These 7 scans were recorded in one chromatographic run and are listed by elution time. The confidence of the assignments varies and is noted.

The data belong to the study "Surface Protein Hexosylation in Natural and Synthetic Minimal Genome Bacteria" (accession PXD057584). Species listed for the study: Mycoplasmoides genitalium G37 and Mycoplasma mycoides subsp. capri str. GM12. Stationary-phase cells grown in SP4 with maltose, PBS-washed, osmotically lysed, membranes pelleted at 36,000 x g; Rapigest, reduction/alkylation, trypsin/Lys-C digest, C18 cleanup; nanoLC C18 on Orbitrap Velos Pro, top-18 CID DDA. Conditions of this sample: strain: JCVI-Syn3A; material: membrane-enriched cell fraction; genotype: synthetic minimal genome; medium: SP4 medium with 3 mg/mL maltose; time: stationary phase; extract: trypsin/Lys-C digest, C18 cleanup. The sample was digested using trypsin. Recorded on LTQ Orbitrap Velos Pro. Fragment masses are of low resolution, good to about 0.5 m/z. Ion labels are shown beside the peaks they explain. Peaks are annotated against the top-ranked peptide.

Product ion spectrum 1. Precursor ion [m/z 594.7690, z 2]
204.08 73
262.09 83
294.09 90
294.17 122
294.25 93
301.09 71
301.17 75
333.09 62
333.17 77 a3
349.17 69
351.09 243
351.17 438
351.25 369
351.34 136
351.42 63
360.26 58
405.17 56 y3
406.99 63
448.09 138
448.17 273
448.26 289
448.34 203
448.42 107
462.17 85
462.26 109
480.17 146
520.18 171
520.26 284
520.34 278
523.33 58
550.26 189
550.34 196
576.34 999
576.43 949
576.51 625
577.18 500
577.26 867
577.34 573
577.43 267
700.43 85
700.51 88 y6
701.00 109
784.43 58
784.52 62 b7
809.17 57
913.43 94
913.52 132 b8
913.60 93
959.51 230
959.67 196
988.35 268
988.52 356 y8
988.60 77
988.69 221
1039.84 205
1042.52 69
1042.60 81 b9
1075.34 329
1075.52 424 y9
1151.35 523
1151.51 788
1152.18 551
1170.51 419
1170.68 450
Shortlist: {"ISC(cam)QTGHEEK": 0.50}

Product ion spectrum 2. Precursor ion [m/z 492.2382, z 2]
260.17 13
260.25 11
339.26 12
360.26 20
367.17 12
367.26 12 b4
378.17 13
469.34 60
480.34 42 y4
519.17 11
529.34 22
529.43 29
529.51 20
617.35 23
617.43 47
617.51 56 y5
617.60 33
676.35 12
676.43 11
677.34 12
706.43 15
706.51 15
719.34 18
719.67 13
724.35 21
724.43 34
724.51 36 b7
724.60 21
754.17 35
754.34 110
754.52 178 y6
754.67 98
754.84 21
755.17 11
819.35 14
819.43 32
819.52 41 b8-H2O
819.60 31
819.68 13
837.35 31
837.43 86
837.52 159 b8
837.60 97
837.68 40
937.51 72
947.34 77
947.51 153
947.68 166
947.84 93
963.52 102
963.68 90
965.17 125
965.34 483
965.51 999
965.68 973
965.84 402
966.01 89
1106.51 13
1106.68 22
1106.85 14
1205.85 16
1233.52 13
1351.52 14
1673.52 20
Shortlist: {"GGDHHGYIK": 0.80}

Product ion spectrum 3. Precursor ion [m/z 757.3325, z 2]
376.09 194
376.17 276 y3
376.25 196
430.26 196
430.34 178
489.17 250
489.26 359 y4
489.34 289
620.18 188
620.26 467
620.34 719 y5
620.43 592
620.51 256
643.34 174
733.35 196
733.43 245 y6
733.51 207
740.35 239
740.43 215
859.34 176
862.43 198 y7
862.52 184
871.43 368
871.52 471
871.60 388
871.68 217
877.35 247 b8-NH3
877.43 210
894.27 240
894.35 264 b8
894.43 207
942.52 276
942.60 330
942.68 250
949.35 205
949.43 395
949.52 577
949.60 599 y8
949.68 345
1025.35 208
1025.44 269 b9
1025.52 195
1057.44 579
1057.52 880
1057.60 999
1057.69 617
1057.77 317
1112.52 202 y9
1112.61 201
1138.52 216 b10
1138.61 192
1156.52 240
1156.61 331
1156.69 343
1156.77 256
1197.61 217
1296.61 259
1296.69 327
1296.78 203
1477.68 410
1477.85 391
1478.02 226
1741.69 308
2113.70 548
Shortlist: {"DGNDYSEIMINSR": 0.90}
Modifications: none | Calculated monoisotopic mass: 1512.6515 Da | Mass error: -0.7 ppm | Explained intensity: 18% | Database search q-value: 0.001 | From protein: Amidase family protein (TS59_0837, A0AAE2EI44) | Protein positions: 332-344

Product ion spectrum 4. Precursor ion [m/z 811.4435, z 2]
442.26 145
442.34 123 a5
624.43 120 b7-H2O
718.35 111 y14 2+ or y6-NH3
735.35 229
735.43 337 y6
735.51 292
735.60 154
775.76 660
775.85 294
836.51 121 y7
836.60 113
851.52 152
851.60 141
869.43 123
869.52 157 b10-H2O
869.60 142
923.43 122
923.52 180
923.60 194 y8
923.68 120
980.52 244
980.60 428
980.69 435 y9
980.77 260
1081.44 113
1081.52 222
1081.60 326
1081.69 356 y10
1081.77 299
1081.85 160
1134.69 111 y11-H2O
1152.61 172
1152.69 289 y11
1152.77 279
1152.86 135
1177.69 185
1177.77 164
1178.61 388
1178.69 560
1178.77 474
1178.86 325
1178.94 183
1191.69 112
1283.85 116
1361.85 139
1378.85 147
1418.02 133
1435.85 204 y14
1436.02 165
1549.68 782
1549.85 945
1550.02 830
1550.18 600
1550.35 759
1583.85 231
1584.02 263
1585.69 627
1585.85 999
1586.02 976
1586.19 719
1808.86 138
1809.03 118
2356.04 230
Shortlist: {"SVLGLATGSTPINTYK": 0.90}
Modifications: none | Calculated monoisotopic mass: 1620.8723 Da | Mass error: +0.1 ppm | Explained intensity: 13% | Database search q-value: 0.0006 | From protein: Glucosamine-6-phosphate deaminase (nagB, Q6MSF4) | Protein positions: 30-45

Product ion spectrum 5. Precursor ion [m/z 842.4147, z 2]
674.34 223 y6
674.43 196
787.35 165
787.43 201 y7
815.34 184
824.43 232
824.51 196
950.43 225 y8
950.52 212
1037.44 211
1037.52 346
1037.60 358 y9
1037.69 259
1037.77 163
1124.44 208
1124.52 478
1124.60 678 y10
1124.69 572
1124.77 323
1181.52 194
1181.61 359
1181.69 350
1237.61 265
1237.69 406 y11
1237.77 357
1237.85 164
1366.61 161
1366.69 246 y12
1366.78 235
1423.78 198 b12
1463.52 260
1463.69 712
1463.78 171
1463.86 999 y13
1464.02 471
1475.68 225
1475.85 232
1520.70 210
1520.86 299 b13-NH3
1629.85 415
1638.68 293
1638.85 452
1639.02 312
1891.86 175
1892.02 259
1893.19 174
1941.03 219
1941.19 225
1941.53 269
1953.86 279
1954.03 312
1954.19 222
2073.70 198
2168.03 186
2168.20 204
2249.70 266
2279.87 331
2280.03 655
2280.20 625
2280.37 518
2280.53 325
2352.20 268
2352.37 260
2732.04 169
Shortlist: {"(cam)-YPELSSYLDNAINK": 0.30}

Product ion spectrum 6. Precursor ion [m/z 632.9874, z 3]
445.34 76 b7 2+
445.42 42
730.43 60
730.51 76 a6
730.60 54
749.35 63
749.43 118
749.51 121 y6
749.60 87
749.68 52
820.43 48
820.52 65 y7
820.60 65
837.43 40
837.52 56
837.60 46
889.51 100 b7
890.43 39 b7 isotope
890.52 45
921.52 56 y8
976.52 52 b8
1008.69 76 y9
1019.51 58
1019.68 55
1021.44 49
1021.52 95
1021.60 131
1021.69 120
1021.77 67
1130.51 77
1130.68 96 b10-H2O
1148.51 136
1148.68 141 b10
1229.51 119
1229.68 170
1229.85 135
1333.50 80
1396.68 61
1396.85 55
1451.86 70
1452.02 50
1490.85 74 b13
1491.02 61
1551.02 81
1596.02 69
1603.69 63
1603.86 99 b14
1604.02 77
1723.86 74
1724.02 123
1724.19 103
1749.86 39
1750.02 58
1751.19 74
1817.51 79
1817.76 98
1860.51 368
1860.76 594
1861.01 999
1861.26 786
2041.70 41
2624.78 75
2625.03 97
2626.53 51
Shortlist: {"LDRPEFMSTANEVLFK": 0.65}

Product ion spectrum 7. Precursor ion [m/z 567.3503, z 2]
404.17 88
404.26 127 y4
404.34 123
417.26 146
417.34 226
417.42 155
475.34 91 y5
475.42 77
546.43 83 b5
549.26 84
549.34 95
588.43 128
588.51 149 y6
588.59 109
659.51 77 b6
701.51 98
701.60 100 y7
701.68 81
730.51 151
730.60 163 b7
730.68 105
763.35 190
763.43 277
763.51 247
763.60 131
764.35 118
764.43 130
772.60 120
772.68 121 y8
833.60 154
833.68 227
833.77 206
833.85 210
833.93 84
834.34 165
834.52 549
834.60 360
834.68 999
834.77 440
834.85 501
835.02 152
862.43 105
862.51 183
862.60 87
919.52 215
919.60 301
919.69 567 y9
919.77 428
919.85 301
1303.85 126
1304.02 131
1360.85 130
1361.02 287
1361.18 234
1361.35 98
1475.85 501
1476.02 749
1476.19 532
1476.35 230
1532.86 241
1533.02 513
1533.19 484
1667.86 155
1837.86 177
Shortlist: {"TLFALIAGTVK": 0.85}
Modifications: none | Calculated monoisotopic mass: 1132.6856 Da | Mass error: +0.4 ppm | Explained intensity: 10% | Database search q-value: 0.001 | From protein: Large ribosomal subunit protein bL27 (rpmA, Q6MT50) | Protein positions: 67-77